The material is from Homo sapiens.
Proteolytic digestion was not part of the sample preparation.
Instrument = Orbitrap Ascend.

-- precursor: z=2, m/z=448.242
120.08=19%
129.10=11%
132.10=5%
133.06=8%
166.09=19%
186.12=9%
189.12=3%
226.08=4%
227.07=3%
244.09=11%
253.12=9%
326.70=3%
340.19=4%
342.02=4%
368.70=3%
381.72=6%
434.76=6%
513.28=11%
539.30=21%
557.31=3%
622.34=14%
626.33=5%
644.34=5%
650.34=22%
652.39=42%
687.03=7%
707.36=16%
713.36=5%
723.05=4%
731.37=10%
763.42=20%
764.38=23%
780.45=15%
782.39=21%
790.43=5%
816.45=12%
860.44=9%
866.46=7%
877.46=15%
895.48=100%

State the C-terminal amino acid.
Leucine or isoleucine (L/I)

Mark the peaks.
132.10 y1 +L | 189.12 y2 +G | 539.30 y5 +RHG | 652.39 y6 +L | 326.70 y6²⁺ | 780.45 y7 +Q | 244.09 b2 +DQ | 513.28 b4 +LR | 650.34 b5 +H | 707.36 b6 +G | 764.38 b7 +G | 763.42 y7-NH3 | 226.08 b2-H2O | 227.07 b2-NH3 | 622.34 a5 | 895.48 precursor

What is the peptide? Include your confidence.
DQLRHGGL (99%)

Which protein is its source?
Small glutamine-rich tetratricopeptide repeat-containing protein alpha (SGTA, O43765), residues 17 to 24.